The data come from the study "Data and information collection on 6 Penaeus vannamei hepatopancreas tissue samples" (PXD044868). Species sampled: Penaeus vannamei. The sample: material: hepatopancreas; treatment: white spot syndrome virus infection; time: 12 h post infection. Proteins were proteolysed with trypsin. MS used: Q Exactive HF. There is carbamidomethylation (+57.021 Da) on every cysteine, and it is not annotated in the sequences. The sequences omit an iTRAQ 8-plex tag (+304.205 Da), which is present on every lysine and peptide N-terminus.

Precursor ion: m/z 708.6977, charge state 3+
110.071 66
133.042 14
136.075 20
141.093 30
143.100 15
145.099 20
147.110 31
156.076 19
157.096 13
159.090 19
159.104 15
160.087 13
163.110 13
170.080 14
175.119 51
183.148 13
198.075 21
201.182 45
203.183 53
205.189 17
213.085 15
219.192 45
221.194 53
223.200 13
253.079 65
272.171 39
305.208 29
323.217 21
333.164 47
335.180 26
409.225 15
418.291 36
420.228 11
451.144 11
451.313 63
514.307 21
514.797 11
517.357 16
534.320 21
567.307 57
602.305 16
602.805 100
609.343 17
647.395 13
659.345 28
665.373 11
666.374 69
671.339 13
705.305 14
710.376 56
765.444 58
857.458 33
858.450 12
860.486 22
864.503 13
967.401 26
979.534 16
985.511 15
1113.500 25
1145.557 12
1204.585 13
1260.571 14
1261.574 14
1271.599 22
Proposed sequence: FDVVVDCGAFTSIHPR [99%]
Mods: only the fixed ones
Calculated monoisotopic mass: 2123.0777 Da
Matched intensity: 29%
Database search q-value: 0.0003
Source protein: Putative thiopurine S-methyltransferase (C7M84_021881, A0A3R7PXU5)
Protein positions: 167-182
Species: Penaeus vannamei
Stretches of unproven order: F1-D2, G8-A9, F10-T11, S12-I13
Labelled peaks: {"110.071": "imm. H", "133.042": "imm. C(cam)", "175.119": "y1", "272.171": "y2", "409.225": "y3", "420.228": "y7-H2O^2", "567.307": "b2", "609.343": "y5", "666.374": "b3", "765.444": "b4", "857.458": "y7", "864.503": "b5", "979.534": "b6", "985.511": "y9", "1145.557": "y10", "1260.571": "y11", "1261.574": "y11 iso1"}